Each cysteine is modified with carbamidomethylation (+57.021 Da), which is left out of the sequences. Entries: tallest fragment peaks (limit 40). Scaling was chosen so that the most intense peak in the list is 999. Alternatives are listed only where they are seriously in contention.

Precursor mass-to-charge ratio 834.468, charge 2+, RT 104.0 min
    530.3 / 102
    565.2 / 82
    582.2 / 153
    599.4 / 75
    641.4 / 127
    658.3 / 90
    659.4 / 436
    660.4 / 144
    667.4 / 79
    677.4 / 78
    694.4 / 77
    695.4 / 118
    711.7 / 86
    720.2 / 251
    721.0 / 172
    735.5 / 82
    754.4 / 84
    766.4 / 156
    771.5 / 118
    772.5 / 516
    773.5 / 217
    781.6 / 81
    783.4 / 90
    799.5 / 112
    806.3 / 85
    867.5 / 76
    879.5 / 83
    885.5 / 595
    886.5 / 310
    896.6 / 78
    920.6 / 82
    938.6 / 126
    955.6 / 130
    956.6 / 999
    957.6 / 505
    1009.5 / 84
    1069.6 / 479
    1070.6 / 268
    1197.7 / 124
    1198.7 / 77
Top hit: LDAGNQLALIEELHK[Label:2H(4)] - high, 99%
Elemental formula: C73H118[2H]4N20O24
Intensity explained: 79%
Bonds covered: 7 of 14
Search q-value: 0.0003
Protein: Stalled ribosome sensor GCN1 (GCN1, Q92616)
Organism: Homo sapiens
Fragment matches: 530.3 = y4 | 659.4 = y5 | 772.5 = y6 | 885.5 = y7 | 956.6 = y8 | 1069.6 = y9 | 1197.7 = y10 | 783.4 = b8 | 896.6 = b9 | 1009.5 = b10 | 641.4 = y5-H2O | 754.4 = y6-H2O | 867.5 = y7-H2O | 938.6 = y8-H2O | 582.2 = b6-NH3 | 694.4 = b7-H2O | 695.4 = b7-NH3 | 766.4 = b8-NH3 | 879.5 = b9-NH3 | 660.4 = y5 isotope | 773.5 = y6 isotope | 886.5 = y7 isotope | 957.6 = y8 isotope | 1070.6 = y9 isotope | 1198.7 = y10 isotope

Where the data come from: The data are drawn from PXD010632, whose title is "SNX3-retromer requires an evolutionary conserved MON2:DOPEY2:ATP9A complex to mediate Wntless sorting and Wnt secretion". Species sampled: Homo sapiens. Conditions of this sample: strain: RPE-1; material: cell lysate; extract: GFP nanotrap immunoprecipitation; silac channels: GFP (light), GFP-SNX3 (medium), GFP-SNX12 (heavy). Cleavage enzyme: trypsin. The measurements used LTQ Orbitrap Velos as the mass spectrometer and CID for fragmentation. Fragment tolerance: 0.5 m/z.